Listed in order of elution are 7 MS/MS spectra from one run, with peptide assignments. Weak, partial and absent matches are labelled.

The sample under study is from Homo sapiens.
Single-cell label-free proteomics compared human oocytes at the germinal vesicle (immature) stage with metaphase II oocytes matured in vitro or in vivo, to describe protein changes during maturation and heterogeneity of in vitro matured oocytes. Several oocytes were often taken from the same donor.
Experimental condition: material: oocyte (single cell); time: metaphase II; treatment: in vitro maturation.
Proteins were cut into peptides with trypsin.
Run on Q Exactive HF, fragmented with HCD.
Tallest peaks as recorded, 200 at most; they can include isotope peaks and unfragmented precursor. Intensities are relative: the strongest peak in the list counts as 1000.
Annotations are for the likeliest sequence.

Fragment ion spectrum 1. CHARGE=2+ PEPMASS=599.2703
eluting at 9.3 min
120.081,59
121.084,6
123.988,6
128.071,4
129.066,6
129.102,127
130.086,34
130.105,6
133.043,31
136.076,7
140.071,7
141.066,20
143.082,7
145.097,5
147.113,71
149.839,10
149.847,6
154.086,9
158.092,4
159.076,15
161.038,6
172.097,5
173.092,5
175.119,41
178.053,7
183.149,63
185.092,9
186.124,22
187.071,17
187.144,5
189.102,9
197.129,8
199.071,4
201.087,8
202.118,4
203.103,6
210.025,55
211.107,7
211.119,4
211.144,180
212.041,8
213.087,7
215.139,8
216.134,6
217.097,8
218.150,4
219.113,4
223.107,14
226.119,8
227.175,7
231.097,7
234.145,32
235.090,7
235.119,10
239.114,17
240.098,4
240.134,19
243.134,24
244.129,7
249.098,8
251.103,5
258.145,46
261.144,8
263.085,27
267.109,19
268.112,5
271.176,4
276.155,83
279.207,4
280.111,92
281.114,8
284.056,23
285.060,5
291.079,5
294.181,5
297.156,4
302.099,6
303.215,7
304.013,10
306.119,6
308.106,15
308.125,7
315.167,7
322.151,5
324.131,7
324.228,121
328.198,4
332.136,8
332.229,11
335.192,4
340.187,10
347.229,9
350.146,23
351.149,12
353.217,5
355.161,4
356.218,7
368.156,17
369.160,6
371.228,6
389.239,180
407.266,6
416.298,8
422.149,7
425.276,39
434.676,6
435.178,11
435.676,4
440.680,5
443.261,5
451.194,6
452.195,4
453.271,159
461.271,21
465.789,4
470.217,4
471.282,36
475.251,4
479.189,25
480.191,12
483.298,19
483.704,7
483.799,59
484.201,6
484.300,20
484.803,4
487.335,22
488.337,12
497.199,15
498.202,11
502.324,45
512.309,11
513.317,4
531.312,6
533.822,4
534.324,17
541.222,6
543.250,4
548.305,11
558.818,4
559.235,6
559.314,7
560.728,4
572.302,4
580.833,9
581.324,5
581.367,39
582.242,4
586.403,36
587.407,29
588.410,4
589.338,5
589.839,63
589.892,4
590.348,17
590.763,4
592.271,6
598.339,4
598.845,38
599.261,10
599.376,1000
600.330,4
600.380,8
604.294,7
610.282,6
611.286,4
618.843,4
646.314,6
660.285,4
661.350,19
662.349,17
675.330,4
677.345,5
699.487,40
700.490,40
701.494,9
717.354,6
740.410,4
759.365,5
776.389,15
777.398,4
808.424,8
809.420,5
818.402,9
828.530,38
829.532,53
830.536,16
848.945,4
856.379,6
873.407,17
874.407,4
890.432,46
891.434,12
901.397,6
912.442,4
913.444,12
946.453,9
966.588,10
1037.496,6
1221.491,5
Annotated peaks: 147.11: y1 +K, 234.15: y2 +S, 347.23: y3 +L, 461.27: y4 +N, 548.31: y5 +S, 776.39: y7 +NN, 890.43: y8 +N, 1037.50: y9 +F, 308.11: b2 +C[Carbamidomethyl]F, 422.15: b3 +N, 129.10: y1-18, 130.09: y1-17, 216.13: y2-18, 443.26: y4-18, 759.37: y7-17, 873.41: y8-17, 133.04: a1, 280.11: a2, 120.08: immonium F, 121.08: immonium F 13C, 130.11: y1-18 13C, 281.11: a2 13C, 777.40: y7 13C, 874.41: y8-17 13C, 891.43: y8 13C
Best hit: C[Carbamidomethyl]FNNNSNLSK
Confidence: 99%
Matched intensity: 15% | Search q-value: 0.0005 | Organism: Homo sapiens

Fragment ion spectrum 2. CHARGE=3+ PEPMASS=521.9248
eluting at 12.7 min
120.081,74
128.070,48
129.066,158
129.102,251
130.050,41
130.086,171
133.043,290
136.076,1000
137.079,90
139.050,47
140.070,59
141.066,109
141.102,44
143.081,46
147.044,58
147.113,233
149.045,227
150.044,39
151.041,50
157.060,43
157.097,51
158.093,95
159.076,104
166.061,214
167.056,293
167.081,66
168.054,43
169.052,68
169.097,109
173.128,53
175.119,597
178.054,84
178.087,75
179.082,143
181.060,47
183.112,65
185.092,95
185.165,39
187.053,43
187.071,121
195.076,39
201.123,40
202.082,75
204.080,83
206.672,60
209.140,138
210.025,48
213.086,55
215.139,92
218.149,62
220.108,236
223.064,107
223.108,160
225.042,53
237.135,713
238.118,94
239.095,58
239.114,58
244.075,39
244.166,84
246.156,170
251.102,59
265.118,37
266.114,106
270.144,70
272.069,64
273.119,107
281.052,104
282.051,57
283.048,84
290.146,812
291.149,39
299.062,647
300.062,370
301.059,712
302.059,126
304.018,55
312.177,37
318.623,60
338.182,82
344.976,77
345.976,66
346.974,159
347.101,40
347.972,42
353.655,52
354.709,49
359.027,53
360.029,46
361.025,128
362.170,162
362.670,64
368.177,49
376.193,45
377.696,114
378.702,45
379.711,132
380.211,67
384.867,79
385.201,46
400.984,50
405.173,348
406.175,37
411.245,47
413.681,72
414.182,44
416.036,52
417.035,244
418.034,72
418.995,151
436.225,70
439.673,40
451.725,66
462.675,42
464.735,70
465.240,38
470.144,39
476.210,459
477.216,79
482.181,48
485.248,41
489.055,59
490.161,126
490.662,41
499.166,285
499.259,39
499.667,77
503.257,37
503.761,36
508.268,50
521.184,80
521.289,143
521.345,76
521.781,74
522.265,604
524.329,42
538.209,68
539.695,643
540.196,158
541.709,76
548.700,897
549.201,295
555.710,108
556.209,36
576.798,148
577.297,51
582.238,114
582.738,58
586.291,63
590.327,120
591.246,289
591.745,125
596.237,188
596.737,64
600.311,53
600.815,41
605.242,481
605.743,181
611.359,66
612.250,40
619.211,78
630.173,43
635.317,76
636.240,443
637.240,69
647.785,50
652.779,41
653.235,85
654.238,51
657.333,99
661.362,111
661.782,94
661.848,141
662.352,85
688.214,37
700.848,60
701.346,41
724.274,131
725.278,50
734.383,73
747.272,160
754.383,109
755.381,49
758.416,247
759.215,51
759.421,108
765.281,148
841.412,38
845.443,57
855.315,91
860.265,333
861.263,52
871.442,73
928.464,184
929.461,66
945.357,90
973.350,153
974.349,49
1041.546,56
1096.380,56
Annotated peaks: 147.11: y1 +K, 635.32: y5, 734.38: y6 +V, 871.44: y7 +H, 436.23: y7(2+), 928.46: y8 +G, 464.74: y8(2+), 1041.55: y9 +L, 600.31: y11(2+) +SA, 657.33: y12(2+) +N, 700.85: y13(2+) +S, 251.10: b2 +YS, 652.78: b12(2+), 129.10: y1-18, 130.09: y1-17, 223.11: a2, 133.04: immonium C(cam), 136.08: immonium Y, 137.08: immonium Y 13C, 465.24: y8(2+) 13C, 600.82: y11(2+) 13C, 701.35: y13(2+) 13C, 929.46: y8 13C
Best hit: YSNSALGHVNC[Carbamidomethyl]TIK
Confidence: 90%
Matched intensity: 13% | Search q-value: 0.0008 | Organism: Homo sapiens
Probably mixed in: VHTEC[Carbamidomethyl]C[Carbamidomethyl]HGDLLEC[Carbamidomethyl]ADDR (4+), giving 175.12: y1, 237.14: b2, 290.15: y2, 338.18: b3, 405.17: y3, 476.21: y4, 636.24: y5, 765.28: y6

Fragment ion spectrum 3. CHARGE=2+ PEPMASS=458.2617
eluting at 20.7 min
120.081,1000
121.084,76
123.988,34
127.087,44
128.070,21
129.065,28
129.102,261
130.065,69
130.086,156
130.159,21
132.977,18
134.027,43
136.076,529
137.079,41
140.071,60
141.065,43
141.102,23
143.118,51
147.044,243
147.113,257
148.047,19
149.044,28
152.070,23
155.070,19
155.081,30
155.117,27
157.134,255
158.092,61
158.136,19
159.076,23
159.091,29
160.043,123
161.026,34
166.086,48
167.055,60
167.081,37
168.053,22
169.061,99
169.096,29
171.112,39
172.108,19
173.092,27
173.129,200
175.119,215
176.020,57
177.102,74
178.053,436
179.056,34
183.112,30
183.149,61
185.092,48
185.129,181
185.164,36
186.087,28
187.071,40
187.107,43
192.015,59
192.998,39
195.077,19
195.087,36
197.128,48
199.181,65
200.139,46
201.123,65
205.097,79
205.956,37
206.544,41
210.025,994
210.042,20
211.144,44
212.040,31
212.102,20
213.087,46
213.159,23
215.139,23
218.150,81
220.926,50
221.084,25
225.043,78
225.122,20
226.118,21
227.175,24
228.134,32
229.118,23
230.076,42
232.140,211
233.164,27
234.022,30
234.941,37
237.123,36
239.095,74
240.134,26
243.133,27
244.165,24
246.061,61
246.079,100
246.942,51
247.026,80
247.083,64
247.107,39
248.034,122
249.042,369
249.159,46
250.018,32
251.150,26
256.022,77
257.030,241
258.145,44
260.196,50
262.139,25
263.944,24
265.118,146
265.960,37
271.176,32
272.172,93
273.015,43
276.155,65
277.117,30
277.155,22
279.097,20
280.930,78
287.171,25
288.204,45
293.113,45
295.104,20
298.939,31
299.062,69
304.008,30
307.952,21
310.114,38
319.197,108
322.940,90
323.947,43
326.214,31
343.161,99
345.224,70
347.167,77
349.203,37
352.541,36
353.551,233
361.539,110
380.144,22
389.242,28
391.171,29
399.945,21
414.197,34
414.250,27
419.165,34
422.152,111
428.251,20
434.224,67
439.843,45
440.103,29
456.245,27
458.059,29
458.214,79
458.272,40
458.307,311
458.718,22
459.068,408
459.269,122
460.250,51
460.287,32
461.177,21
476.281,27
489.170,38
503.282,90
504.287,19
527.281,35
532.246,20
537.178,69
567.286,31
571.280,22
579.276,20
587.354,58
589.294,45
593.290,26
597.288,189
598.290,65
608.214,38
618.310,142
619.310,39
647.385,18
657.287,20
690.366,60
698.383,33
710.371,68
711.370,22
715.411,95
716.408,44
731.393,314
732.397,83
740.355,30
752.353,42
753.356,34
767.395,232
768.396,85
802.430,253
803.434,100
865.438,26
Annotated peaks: 147.11: y1 +K, 276.16: y2 +E, 389.24: y3 +L, 503.28: y4 +N, 618.31: y5 +D, 731.39: y6 +I, 802.43: y7 +A, 185.13: b2 +IA, 527.28: b5 +IDN, 129.10: y1-18, 130.09: y1-17, 258.15: y2-18, 157.13: a2, 158.14: a2 13C, 504.29: y4 13C, 619.31: y5 13C, 732.40: y6 13C, 803.43: y7 13C
Best hit: IAIDNLEK
Confidence: 90%
Matched intensity: 15% | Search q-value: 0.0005 | Organism: Homo sapiens

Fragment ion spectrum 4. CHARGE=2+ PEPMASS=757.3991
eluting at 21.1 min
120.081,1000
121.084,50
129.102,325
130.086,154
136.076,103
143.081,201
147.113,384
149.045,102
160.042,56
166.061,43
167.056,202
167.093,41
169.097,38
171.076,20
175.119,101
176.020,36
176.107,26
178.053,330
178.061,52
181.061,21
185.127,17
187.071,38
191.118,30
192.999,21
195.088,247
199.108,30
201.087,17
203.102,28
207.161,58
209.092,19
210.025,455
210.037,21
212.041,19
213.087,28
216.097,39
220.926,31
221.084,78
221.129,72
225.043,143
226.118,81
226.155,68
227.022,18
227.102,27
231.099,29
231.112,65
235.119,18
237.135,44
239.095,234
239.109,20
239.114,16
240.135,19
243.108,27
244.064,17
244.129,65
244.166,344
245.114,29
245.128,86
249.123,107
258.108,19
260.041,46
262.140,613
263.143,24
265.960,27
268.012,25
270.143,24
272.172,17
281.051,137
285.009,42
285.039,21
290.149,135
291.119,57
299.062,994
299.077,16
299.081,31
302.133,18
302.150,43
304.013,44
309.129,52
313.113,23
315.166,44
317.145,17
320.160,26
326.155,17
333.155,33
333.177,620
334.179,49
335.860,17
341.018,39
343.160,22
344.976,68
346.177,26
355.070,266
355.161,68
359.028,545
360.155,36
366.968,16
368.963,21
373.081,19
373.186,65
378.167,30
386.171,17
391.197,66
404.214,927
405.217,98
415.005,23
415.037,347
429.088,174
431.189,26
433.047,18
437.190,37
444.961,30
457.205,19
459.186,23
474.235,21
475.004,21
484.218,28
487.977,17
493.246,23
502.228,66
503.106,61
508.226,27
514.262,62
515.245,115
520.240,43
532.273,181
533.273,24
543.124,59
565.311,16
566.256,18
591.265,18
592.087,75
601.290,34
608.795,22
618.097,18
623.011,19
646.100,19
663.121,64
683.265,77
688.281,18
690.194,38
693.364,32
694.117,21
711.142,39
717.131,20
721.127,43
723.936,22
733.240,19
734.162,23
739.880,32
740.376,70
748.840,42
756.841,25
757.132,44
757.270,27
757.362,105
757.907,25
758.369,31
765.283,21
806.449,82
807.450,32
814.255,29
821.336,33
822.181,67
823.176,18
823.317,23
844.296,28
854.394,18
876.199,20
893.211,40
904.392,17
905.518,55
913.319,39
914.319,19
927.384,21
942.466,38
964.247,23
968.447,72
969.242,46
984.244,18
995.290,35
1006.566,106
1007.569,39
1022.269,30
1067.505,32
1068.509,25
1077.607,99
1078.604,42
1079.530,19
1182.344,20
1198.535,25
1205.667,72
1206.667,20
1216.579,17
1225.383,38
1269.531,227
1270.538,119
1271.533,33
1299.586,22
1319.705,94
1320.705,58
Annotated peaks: 175.12: y1 +R, 565.31: y4 +NLY, 693.36: y5 +Q, 806.45: y6 +L, 905.52: y7 +V, 1006.57: y8 +T, 1077.61: y9 +A, 1205.67: y10 +Q, 1319.71: y11 +N, 195.09: b2 +GH, 309.13: b3 +N, 437.19: b4 +Q, 508.23: b5 +A, 532.27: b10(2+), 291.12: b3-18, 591.27: b6-18, 167.09: a2, 136.08: immonium Y, 807.45: y6 13C, 1007.57: y8 13C, 1078.60: y9 13C, 1206.67: y10 13C, 1320.71: y11 13C
Best hit: GHNQATVLQNLYR
Confidence: 90%
Matched intensity: 10% | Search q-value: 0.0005 | Organism: Homo sapiens

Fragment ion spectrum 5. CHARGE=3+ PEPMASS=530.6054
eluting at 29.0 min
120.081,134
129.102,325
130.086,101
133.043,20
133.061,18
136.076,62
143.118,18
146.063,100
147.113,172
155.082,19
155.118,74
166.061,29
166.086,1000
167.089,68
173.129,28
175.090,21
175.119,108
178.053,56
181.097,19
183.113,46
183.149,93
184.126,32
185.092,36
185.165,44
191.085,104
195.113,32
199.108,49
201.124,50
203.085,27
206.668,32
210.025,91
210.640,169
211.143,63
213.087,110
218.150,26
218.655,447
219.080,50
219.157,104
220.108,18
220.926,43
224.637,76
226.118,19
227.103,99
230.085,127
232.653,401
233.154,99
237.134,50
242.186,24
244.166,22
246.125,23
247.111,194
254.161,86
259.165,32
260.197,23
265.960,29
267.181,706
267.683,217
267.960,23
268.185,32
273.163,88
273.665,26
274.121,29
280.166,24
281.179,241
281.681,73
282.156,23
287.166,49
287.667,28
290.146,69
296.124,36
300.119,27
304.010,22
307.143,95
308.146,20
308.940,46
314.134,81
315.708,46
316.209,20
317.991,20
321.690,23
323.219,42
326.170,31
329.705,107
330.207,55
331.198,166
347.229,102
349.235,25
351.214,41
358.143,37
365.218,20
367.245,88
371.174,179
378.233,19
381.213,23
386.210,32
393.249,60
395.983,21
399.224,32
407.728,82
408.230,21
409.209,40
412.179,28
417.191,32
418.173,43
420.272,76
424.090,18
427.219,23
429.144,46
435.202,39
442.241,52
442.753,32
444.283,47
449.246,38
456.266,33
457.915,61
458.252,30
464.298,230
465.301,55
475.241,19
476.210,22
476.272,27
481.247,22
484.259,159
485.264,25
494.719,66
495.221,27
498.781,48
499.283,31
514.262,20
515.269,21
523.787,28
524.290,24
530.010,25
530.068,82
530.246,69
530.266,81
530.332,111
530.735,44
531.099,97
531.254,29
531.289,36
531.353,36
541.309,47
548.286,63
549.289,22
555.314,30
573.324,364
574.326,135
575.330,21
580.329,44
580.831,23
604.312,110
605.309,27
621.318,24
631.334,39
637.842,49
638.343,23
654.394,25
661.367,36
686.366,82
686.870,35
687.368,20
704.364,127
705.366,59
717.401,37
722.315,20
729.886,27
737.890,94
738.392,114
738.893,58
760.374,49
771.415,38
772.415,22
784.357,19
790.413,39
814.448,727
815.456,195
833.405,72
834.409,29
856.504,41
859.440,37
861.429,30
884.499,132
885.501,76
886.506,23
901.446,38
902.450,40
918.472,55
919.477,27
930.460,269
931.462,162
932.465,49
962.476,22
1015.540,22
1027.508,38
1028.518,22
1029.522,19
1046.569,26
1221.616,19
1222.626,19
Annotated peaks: 147.11: y1 +K, 307.14: y2 +C[Carbamidomethyl], 435.20: y3 +Q, 548.29: y4 +L, 661.37: y5 +L, 790.41: y6 +E, 918.47: y7 +Q, 1046.57: y8 +K, 523.79: y8(2+), 580.33: y9(2+) +I, 637.84: y10(2+) +D, 686.37: y11(2+) +P, 457.92: y11(3+), 729.89: y12(2+) +S, 219.08: b2 +MS, 129.10: y1-18, 130.09: y1-17, 417.19: y3-18, 418.17: y3-17, 901.45: y7-17, 515.27: y8-17(2+), 191.09: a2, 133.04: immonium C(cam), 308.15: y2 13C, 458.25: y11(3+) 13C, 524.29: y8(2+) 13C, 549.29: y4 13C, 580.83: y9(2+) 13C, 638.34: y10(2+) 13C, 686.87: y11(2+) 13C, 687.37: y11(2+) 13C2, 902.45: y7-17 13C, 919.48: y7 13C
Best hit: MSPDIKQELLQC[Carbamidomethyl]K
Confidence: 90%
Matched intensity: 12% | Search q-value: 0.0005 | Organism: Homo sapiens
Probably mixed in: LPRPPPPEMPESLK (3+), giving 211.14: b2, 260.20: y2, 347.23: y3, 367.25: b3, 464.30: b4, 476.27: y4, 573.32: y5, 704.36: y6, 833.41: y7, 884.50: b8, 930.46: y8, 1015.54: b9, 1027.51: y9, 1221.62: y11

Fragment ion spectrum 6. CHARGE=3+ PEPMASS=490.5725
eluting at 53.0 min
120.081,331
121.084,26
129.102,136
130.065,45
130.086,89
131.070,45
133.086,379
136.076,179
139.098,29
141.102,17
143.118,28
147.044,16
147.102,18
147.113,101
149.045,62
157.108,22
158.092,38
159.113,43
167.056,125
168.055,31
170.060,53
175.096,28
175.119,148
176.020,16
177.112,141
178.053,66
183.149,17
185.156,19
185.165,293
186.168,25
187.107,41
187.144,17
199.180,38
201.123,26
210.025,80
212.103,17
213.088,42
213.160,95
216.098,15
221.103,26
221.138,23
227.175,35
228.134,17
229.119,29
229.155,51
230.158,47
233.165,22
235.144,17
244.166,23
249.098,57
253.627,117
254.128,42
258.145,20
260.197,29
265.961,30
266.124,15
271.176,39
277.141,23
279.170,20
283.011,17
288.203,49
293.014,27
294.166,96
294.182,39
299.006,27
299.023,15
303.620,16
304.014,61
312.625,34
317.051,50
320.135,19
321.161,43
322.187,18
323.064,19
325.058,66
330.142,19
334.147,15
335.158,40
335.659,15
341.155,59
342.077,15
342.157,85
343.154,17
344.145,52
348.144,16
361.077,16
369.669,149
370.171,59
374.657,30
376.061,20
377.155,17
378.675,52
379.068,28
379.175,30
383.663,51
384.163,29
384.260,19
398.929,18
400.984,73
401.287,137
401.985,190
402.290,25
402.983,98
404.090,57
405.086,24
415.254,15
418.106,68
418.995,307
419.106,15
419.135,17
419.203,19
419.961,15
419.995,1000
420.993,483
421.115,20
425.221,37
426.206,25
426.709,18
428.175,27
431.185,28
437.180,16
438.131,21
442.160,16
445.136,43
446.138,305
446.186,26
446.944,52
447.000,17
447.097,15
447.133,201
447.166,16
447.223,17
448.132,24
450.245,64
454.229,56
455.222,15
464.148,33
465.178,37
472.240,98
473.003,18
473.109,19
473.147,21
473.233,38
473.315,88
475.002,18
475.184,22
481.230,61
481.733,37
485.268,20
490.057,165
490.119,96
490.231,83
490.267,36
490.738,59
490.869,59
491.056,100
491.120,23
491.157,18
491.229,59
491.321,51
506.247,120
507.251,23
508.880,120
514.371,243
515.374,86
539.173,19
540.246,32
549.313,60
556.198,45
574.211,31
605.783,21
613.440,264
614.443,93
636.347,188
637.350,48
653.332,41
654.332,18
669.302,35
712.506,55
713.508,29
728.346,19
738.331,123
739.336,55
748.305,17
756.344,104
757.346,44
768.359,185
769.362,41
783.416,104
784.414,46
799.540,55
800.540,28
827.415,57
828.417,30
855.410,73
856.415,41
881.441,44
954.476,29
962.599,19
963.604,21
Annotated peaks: 175.12: y1 +R, 322.19: y2 +F, 450.25: y3 +Q, 549.31: y4 +V, 636.35: y5 +S, 783.42: y6 +F, 574.21: b5, 157.11: y1-18, 158.09: y1-17, 442.16: b4-18, 556.20: b5-18, 120.08: immonium F, 121.08: immonium F 13C, 637.35: y5 13C, 784.41: y6 13C
Best hit: EDTNNLFSVQFR
Confidence: 90%
Matched intensity: 9% | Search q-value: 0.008 | Organism: Homo sapiens
Probably mixed in: RHPDYSVVLLLR (3+), giving 288.20: y2, 294.17: b2, 401.29: y3, 506.25: b4, 514.37: y4, 613.44: y5, 712.51: y6, 756.34: b6, 799.54: y7, 855.41: b7, 954.48: b8, 962.60: y8

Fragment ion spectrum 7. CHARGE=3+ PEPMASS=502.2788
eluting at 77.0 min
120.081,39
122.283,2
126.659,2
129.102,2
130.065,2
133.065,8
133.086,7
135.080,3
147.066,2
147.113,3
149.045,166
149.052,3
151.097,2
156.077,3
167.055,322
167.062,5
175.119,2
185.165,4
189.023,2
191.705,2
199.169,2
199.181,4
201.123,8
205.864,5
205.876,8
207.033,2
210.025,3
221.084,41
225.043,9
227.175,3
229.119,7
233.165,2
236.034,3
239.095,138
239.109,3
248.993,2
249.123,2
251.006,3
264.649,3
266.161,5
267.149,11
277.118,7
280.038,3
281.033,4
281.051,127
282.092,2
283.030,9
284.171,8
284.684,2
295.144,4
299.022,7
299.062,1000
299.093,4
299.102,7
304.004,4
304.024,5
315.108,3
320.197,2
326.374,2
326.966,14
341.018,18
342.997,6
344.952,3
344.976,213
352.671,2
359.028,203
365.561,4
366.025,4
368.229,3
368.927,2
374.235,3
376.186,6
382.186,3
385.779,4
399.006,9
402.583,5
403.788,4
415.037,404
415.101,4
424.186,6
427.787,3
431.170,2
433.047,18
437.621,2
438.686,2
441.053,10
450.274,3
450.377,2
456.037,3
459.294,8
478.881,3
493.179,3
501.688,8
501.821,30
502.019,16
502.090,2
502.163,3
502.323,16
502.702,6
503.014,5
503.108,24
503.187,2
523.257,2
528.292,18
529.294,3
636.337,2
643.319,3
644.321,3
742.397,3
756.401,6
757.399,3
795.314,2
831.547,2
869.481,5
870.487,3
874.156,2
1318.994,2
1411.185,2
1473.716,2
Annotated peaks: 147.11: y1 +K, 284.17: y2 +H, 528.29: y4 +PF, 264.65: y4(2+), 643.32: y5 +D, 756.40: y6 +I, 869.48: y7 +L, 295.14: b2 +FF, 424.19: b3 +E, 523.26: b4 +V, 636.34: b5 +I, 129.10: y1-18, 266.16: y2-18, 267.15: a2, 120.08: immonium F, 529.29: y4 13C, 644.32: y5 13C, 757.40: y6 13C, 870.49: y7 13C
Best hit: FFEVILIDPFHK
Confidence: 60%